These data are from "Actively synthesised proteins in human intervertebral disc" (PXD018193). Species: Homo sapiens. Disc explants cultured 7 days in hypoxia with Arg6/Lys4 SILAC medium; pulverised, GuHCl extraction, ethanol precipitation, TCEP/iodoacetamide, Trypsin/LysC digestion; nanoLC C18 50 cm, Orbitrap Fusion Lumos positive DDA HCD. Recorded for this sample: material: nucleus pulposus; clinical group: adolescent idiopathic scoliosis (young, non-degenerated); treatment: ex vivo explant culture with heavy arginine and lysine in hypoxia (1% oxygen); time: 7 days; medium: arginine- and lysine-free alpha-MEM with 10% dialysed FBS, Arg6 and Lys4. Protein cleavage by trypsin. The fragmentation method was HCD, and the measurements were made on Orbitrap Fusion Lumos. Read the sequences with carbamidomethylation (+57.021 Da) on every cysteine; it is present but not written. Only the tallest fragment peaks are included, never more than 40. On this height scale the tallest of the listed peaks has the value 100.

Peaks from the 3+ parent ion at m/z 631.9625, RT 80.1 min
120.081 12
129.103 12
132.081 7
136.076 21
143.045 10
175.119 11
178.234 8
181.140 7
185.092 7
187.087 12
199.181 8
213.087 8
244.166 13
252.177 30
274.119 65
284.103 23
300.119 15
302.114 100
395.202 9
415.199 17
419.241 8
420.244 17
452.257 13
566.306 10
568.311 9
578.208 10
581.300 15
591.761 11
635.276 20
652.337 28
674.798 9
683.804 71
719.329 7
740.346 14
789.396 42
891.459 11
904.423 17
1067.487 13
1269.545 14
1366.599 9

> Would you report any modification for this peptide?
The answer is yes: a heavy SILAC label on R16.

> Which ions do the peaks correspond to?
181.140 (y1), 252.177 (y2), 452.257 (y4), 581.300 (y5), 652.337 (y6), 789.396 (y7), 395.202 (y7^2+), 904.423 (y8), 1067.487 (y9), 591.761 (y10^2+), 1269.545 (y11), 635.276 (y11^2+), 1366.599 (y12), 683.804 (y12^2+), 740.346 (y13^2+), 302.114 (b2), 415.199 (b3), 674.798 (y12-H2O^2+), 284.103 (b2-H2O), 274.119 (a2), 185.092 (internal-PS), 300.119 (internal-PSD), 578.208 (internal-PSDYD), 136.076 (Imm-Y)

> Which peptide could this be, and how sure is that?
DWILPSDYDHAEAEAR[+6.0201]
Confidence: 99%

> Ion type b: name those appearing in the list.
b2 and b3.

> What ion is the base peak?
The signal at m/z 302.114 corresponds to b2, namely the first 2 residues (DW), charge 1+.

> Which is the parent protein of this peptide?
Calumenin (CALU, O43852), residues 256 to 271.